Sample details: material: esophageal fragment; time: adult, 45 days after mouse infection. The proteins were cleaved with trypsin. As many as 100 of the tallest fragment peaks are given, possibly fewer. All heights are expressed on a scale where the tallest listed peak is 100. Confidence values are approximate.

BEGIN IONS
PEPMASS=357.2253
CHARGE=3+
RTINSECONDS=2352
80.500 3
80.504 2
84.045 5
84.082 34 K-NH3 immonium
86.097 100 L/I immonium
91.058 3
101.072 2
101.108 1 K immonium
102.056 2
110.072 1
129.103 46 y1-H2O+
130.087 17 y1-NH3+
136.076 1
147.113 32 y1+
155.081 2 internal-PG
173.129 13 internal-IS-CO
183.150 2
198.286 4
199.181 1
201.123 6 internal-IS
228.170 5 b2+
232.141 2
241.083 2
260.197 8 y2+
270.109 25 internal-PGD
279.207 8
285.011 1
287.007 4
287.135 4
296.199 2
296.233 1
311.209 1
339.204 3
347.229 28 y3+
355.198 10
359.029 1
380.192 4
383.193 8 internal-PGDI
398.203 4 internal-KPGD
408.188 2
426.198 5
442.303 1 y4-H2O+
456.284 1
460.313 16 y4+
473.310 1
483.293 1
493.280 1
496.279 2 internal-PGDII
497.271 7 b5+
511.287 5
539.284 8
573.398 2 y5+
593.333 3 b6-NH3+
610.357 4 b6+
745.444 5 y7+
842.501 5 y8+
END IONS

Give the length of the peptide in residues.
The peptide is 10 residues long.

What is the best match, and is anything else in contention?
VKPGDIISIK
Confidence in the match: 99%

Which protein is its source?
vesicle-fusing ATPase (G4M0P7), residues 91 to 100.

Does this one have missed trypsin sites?
Missed sites: 0.